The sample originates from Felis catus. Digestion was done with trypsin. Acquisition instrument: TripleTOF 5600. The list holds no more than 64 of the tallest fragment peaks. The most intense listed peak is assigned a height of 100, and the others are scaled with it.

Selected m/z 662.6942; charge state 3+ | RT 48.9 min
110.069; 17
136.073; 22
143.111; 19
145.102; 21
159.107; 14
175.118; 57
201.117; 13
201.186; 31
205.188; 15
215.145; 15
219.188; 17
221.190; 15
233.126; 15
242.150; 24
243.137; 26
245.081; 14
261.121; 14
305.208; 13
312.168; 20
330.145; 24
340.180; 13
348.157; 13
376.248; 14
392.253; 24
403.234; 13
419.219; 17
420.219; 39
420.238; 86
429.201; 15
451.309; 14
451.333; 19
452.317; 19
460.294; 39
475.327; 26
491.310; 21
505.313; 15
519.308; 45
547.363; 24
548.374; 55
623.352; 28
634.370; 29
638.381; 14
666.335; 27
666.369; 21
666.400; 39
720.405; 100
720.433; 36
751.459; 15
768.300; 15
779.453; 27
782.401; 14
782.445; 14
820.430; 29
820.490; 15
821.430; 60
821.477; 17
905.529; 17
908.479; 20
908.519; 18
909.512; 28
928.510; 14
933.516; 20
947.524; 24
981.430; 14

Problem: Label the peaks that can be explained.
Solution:
ion	m/z
y(1)	175.118
y(4)	460.294
y(5)	623.352
y(6)	720.405
y(8)	947.524
b(1)	420.238
b(2)	519.308
b(3)	666.369
b(4)	779.453
b(5)	908.519
a(2)	491.310
a(3)	638.381
int(PYS-H2O)	330.145
int(PYS)	348.157

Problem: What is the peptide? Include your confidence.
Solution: (+304.21)-DVFLEMNIPYSVVR
Conf.: very high

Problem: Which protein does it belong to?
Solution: Complement C5 (C5, A0ABI7X0N2), residues 823 to 836.

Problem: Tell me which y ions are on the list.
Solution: y1, y4, y5, y6 and y8.

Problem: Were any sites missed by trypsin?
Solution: There are none.

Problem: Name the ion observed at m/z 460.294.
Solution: At m/z 460.294 the ion is y(4), which denotes the last 4 residues (SVVR), charge 1+.